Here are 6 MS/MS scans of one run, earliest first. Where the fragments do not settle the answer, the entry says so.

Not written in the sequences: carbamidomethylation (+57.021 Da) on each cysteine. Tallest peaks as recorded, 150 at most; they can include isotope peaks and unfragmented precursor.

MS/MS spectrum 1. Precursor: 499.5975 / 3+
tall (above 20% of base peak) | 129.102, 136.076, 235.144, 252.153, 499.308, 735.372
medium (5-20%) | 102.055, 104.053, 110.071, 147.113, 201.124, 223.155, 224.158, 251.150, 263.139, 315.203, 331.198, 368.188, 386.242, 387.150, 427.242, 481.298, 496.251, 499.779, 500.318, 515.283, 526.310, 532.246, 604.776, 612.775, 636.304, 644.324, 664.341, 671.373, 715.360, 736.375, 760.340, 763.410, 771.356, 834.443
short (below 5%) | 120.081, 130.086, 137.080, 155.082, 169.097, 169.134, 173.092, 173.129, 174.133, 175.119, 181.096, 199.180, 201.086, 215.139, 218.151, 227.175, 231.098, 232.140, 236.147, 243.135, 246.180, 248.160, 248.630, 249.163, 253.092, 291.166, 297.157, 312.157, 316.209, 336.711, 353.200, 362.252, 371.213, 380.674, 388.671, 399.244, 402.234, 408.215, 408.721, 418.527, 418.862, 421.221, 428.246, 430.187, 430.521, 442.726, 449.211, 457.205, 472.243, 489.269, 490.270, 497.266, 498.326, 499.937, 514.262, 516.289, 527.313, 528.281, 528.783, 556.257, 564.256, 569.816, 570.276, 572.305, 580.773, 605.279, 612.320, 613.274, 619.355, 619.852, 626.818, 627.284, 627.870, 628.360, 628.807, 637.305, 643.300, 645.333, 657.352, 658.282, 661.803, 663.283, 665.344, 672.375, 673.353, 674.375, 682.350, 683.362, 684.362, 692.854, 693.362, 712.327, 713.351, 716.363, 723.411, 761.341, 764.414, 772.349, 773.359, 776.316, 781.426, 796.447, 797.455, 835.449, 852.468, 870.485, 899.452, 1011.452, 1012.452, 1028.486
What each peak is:
ion	m/z
y1	147.11
y2	218.15
y3	315.20
y4	386.24
y5	515.28
y6	644.32
y7	715.36
y11 2+	569.82
y12 2+	619.36
b4	514.26
b6	682.35
b7	781.43
b8	852.47
y1-H2O	129.10
y1-NH3	130.09
y2-NH3	201.12
y5-H2O	497.27
b4-H2O	496.25
b4-H2O 2+	248.63
b5-H2O 2+	297.16
b6-H2O	664.34
b7-H2O	763.41
b8-H2O	834.44
a1	102.06
a2	231.10
y3 iso1	316.21
y5 iso1	516.29
y12 2+ iso1	619.85
y6 iso1	645.33
b6-H2O iso1	665.34
y7 iso1	716.36
b7-H2O iso1	764.41
b8-H2O iso1	835.45
Rank 1: EEVRPAVAEEAPAK selected as M+1
ID confidence: secure, 99%
Intensity explained: 23%
Backbone bonds with an ion: 11 of 13
Protein: Translation initiation factor IF-2 (infB, A0AAQ0LRA3)
Measured neutral mass: 1495.771 Da (M+1 peak)
Order taken from the database: P5-A6

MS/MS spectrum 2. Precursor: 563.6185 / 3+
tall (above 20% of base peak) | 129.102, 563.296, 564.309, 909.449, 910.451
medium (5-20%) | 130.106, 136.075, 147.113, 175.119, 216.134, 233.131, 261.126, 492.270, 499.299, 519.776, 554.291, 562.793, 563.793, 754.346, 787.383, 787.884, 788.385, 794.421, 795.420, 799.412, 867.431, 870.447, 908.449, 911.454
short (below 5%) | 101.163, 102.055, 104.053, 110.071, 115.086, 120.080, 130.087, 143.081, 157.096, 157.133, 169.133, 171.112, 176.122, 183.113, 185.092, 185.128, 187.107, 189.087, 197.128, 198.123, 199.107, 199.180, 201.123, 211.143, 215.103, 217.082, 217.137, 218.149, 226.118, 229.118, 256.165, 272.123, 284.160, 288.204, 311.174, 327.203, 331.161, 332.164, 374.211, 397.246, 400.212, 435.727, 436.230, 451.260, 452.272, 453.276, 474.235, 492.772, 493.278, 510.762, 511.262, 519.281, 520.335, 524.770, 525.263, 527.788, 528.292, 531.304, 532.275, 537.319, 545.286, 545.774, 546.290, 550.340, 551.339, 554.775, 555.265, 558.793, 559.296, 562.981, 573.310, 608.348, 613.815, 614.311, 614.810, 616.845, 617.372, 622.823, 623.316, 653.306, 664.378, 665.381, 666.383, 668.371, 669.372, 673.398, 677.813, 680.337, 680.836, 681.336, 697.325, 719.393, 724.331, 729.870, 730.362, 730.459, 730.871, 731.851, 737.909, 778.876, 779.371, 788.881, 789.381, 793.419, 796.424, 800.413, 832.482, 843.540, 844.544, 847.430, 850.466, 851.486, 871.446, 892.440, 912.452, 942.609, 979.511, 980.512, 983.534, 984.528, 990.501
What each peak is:
ion	m/z
y1	175.12
y4	537.32
y5	608.35
y7	850.47
y8	979.51
y9 2+	558.79
y10 2+	622.82
y11 2+	680.34
y12 2+	729.87
y13 2+	787.38
b2	229.12
y10-H2O 2+	613.82
y10-NH3 2+	614.31
y13-NH3 2+	778.88
a2	201.12
imm(E)	102.06
imm(H)	110.07
imm(Y)	136.08
y1 iso1	176.12
y9 2+ iso1	559.30
y10-NH3 2+ iso1	614.81
y11 2+ iso1	680.84
y11 2+ iso2	681.34
y13-NH3 2+ iso1	779.37
y13 2+ iso1	787.88
y13 2+ iso2	788.39
y13 2+ iso3	788.88
y8 iso1	980.51
Rank 1: IDVDQHEELAAKYR selected as M+2
ID confidence: favoured, 80%
Also possible: IDVDQ[+0.9840]HEELAAKYR selected as M+1 - outside chance, 10%
The 1 Da shift has two readings: isotope or deamidation.
Measured neutral mass: 1687.834 Da (M+2 peak)

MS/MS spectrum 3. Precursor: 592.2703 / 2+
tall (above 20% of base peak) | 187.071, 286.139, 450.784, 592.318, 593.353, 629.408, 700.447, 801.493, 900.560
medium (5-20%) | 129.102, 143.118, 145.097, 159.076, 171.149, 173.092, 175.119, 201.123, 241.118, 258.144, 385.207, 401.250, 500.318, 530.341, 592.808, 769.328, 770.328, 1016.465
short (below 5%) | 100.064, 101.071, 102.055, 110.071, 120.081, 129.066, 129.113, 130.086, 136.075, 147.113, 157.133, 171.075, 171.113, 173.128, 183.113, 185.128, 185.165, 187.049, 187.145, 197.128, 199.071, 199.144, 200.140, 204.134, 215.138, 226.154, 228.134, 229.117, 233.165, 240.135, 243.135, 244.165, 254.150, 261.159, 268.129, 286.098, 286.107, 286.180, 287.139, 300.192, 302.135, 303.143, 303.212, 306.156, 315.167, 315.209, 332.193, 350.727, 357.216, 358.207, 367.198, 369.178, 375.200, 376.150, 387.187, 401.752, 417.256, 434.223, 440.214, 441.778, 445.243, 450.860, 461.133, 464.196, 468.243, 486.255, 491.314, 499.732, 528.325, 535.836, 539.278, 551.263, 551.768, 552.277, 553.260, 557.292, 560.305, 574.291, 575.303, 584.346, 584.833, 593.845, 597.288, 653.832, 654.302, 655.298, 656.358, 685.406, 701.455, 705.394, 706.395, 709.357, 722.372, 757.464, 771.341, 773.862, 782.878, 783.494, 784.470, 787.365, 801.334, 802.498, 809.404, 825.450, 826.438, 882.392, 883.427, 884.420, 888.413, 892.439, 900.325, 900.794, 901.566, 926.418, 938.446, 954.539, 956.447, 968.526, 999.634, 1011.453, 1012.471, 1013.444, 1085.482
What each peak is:
ion	m/z
y1	175.12
y2	306.16
y5	654.30
y6	769.33
y8	1011.45
b2	173.09
b3	302.14
a2	145.10
imm(Q)	101.07
imm(E)	102.06
imm(R)	129.11
imm(Y)	136.08
y6 iso1	770.33
Rank 1: TAELN[+0.9840]GYQMR
ID confidence: uncertain, 40%
Measured neutral mass: 1182.526 Da

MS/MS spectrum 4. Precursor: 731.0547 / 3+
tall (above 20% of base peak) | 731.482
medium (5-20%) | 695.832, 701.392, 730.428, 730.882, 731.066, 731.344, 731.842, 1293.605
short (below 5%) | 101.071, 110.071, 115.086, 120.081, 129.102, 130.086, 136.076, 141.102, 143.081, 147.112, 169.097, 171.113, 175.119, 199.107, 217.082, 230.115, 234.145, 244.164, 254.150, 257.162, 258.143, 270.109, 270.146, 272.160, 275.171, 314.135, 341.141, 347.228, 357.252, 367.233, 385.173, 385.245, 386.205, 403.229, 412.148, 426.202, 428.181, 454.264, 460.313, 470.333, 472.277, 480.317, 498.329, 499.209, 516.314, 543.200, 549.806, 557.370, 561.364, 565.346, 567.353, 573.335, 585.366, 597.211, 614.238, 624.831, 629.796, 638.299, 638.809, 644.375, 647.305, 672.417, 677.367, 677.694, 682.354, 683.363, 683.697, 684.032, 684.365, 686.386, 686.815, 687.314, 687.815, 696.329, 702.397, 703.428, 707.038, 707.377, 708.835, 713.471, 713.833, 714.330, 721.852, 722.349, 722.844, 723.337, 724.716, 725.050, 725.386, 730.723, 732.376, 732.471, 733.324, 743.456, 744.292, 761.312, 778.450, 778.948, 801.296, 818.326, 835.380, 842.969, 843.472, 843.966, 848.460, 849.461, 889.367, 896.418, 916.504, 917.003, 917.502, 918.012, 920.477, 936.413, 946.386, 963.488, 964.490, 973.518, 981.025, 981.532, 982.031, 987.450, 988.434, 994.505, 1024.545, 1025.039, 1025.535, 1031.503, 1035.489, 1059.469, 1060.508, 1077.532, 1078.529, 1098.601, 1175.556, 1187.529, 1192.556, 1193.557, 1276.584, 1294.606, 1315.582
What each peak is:
ion	m/z
y1	147.11
y2	244.16
y6	672.42
y7	743.46
y12 2+	686.39
y14 2+	778.45
y15 2+	842.97
y16 2+	916.50
y17 2+	981.03
y18 2+	1024.55
y18 3+	683.36
y19 3+	707.04
b2	143.08
b3	230.12
y1-H2O	129.10
y1-NH3	130.09
b4-H2O	341.14
a2	115.09
parent-H2O 3+	724.72
parent-NH3 3+	725.05
parent 3+	730.72
imm(F)	120.08
y18 3+ iso1	683.70
y18 3+ iso2	684.03
y18 3+ iso3	684.37
y19 3+ iso1	707.38
parent-NH3 3+ iso1	725.39
y14 2+ iso1	778.95
y15 2+ iso1	843.47
y16 2+ iso1	917.00
y16 2+ iso2	917.50
y16 2+ iso3	918.01
y17 2+ iso1	981.53
y17 2+ iso2	982.03
y18 2+ iso1	1025.04
y18 2+ iso2	1025.54
Rank 1: AASEFEALRLETEASGKRPK selected as M+1
ID confidence: secure, 99%
Intensity explained: 15%
Backbone bonds with an ion: 11 of 19
Measured neutral mass: 2190.142 Da (M+1 peak)
Order taken from the database: A7-L8, R9-E13, S15-R18

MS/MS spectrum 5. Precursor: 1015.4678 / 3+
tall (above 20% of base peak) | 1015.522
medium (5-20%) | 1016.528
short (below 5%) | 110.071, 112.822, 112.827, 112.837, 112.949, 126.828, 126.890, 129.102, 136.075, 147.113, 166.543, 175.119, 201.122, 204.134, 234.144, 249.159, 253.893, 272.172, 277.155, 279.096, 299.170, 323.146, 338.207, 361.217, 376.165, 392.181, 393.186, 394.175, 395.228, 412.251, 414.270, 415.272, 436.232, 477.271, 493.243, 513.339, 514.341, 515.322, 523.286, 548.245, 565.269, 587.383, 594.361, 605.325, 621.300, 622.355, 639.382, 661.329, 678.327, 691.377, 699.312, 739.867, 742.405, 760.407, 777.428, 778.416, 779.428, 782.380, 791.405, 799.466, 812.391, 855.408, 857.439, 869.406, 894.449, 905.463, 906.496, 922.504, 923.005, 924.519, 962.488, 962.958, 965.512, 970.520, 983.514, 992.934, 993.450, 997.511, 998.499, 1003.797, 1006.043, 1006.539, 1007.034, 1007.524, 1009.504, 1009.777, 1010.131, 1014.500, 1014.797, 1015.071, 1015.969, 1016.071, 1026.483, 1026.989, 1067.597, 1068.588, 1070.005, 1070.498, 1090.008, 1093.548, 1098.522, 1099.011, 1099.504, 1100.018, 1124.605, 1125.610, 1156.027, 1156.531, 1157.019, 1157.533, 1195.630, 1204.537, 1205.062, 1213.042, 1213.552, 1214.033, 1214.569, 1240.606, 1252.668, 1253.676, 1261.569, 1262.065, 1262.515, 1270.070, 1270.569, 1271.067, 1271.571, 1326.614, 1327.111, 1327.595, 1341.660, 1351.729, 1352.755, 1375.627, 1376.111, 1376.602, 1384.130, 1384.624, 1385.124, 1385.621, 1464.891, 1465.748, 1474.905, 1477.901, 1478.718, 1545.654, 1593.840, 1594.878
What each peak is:
ion	m/z
y1	147.11
y2	204.13
y4	414.27
y5	515.32
y7	779.43
y8	894.45
y10	1093.55
y11	1240.61
y12	1341.66
y13	1478.72
y13 2+	739.87
y18 2+	1026.48
y19 2+	1070.01
y20 2+	1098.52
y21 2+	1156.03
y22 2+	1213.04
y23 2+	1270.07
y24 2+	1326.61
y25 2+	1384.13
b2	277.16
b3	392.18
y1-H2O	129.10
y20-NH3 2+	1090.01
y23-NH3 2+	1261.57
y25-NH3 2+	1375.63
a2	249.16
imm(H)	110.07
imm(Y)	136.08
b3 iso1	393.19
y4 iso1	415.27
y18 2+ iso1	1026.99
y19 2+ iso1	1070.50
y21 2+ iso1	1156.53
y22 2+ iso1	1213.55
y23-NH3 2+ iso1	1262.07
y23 2+ iso1	1270.57
y23 2+ iso2	1271.07
y23 2+ iso3	1271.57
y24 2+ iso1	1327.11
y25 2+ iso1	1384.62
y25 2+ iso2	1385.12
y25 2+ iso3	1385.62
Rank 1: LYDLNNDGSQNTTEHTFQADYTTPIGK selected as M+1
ID confidence: secure, 99%
Intensity explained: 7%
Backbone bonds with an ion: 18 of 26
Measured neutral mass: 3043.382 Da (M+1 peak)
Order taken from the database: L1-Y2, Q10-E14, Q18-A19, Y21-T22, P24-I25

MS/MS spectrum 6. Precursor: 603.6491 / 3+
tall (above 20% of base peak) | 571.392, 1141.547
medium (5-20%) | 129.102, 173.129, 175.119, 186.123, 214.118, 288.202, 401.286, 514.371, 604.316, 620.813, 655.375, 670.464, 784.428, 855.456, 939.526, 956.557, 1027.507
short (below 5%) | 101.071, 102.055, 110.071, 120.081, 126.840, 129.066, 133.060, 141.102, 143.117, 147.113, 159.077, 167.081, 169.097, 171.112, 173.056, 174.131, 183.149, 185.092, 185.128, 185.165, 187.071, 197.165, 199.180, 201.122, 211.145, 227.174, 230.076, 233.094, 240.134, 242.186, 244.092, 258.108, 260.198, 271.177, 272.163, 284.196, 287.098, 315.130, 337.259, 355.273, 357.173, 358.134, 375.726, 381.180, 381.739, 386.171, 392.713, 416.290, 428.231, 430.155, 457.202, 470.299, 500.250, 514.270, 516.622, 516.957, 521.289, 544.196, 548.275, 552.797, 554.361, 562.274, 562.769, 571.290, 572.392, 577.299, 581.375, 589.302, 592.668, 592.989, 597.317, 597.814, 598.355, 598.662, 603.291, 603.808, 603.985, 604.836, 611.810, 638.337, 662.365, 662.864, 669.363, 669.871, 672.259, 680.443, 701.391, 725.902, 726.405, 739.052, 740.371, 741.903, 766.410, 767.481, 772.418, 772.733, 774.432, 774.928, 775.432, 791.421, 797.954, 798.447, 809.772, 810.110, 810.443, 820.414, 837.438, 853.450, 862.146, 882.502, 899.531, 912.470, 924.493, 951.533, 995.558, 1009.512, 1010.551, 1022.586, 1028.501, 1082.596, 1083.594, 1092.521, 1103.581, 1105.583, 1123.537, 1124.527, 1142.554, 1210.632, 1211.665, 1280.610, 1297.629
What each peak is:
ion	m/z
y1	147.11
y2	260.20
y7	701.39
y9	951.53
y10	1022.59
y13 2+	669.36
y14 2+	725.90
y15 2+	774.43
y15 3+	516.62
y1-H2O	129.10
y2-H2O	242.19
a1	102.06
a2	233.09
parent-H2O 3+	597.32
imm(Q)	101.07
imm(H)	110.07
y15 3+ iso1	516.96
y14 2+ iso1	726.41
y15 2+ iso1	774.93
y15 2+ iso2	775.43
Rank 1: EMPLESVAHLANGQALK selected as M+1
ID confidence: favoured, 80%
Measured neutral mass: 1807.925 Da (M+1 peak)

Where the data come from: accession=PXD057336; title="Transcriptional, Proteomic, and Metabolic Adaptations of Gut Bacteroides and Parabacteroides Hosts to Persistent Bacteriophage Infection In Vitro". The study asks how gut Bacteroides and Parabacteroides hosts adapt to persistent phage infection (crAss-like and other phages), allowing phage and host to coexist. Four phage-host pairs were serially co-cultured with phage, or without phage as controls, for 5 days in FAB medium, with 4 biological replicates each. Cell pellets and culture supernatants were collected at mid-log phase on day 5 for proteomics. Protein cleavage by trypsin. The instrument in this experiment was Orbitrap Exploris 480; ions were fragmented by HCD.